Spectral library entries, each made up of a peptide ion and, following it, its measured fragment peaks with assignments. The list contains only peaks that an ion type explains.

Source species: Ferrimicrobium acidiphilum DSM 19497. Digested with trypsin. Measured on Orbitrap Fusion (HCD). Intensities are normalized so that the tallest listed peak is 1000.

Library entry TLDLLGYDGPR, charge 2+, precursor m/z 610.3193
* 187.144 548 a2
* 199.181 13 int LL-CO
* 201.124 31 int LD-CO
* 215.139 233 b2
* 227.176 13 int LL
* 229.118 43 int LD
* 272.173 11 y2
* 312.157 24 b3-H2O
* 329.194 231 y3
* 330.167 444 b3
* 342.203 40 int LDL
* 389.198 12 y7++
* 415.256 72 a4
* 425.241 96 b4-H2O
* 443.251 181 b4
* 444.223 36 y4
* 528.343 36 a5
* 538.325 56 b5-H2O
* 556.334 48 b5
* 601.313 11 parent-H2O++
* 607.285 112 y5
* 664.307 987 y6
* 777.391 604 y7
* 890.474 273 y8
* 1005.501 1000 y9
* 1118.591 12 y10
Certainty: confident, 99%

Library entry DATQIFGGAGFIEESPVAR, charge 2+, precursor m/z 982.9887
* 159.076 18 a2
* 175.118 18 y1
* 187.071 39 b2
* 212.102 15 int TQ-H2O
* 230.113 69 int TQ
* 242.150 18 int QI
* 246.156 25 y2
* 270.108 48 b3-H2O
* 288.119 42 b3
* 398.167 149 b4-H2O
* 414.234 17 int ATQI
* 416.177 188 b4
* 442.278 94 y4
* 501.269 44 a5
* 511.250 47 b5-H2O
* 512.240 39 b5-NH3
* 529.264 149 b5
* 659.309 23 b6-NH3
* 676.331 76 b6
* 715.344 14 b7-H2O
* 718.863 26 y14++
* 733.351 35 b7
* 772.367 17 b8-H2O
* 775.406 19 y15++
* 787.395 155 y7
* 790.375 39 b8
* 830.430 41 y16-H2O++
* 839.436 24 y16++
* 843.401 50 b9-H2O
* 861.412 86 b9
* 889.951 15 y17++
* 890.456 17 y17++ 13C
* 900.478 166 y8
* 918.433 31 b10
* 973.989 37 parent-H2O++
* 1047.542 103 y9
* 1065.502 35 b11
* 1104.570 441 y10
* 1160.573 17 b12-H2O
* 1175.608 136 y11
* 1178.586 27 b12
* 1232.628 247 y12
* 1271.635 23 y13-H2O
* 1289.649 748 y13
* 1418.707 28 y14-H2O
* 1436.717 1000 y14
* 1549.802 200 y15
* 1677.851 13 y16
Certainty: confident, 99%

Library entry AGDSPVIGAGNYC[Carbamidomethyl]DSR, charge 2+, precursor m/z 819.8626
* 169.133 45 int PV-CO
* 197.128 75 int PV
* 244.092 27 b3
* 260.088 18 int GDS
* 262.151 98 y2
* 284.160 39 int SPV
* 303.129 12 a4
* 310.212 28 int PVI
* 313.114 23 b4-H2O
* 331.124 60 b4
* 377.178 15 y3
* 397.244 18 int SPVI
* 399.188 20 int DSPV
* 410.167 25 b5-H2O
* 428.177 43 b5
* 438.270 13 int PVIGA
* 499.250 33 a6
* 509.236 63 b6-H2O
* 527.246 107 b6
* 537.209 25 y4
* 556.743 27 y10++
* 612.335 40 a7
* 622.320 34 b7-H2O
* 640.331 65 b7
* 654.805 137 y12++
* 679.342 13 b8-H2O
* 697.350 16 b8
* 698.325 14 y13++
* 700.274 32 y5
* 768.391 19 b9
* 810.859 10 parent-H2O++
* 814.316 40 y6
* 871.336 228 y7
* 942.374 161 y8
* 982.369 32 y9-NH3
* 999.394 1000 y9
* 1095.458 15 y10-NH3
* 1112.479 505 y10
* 1211.546 105 y11
* 1308.599 208 y12
Certainty: confident, 99%

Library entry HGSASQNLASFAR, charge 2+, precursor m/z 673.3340
* 175.120 130 y1
* 195.087 501 b2
* 282.120 179 b3
* 664.333 739 parent-H2O++
* 906.478 167 y8
* 993.504 296 y9
* 1064.551 267 y10
* 1151.580 873 y11
* 1208.603 1000 y12
Certainty: confident, 99%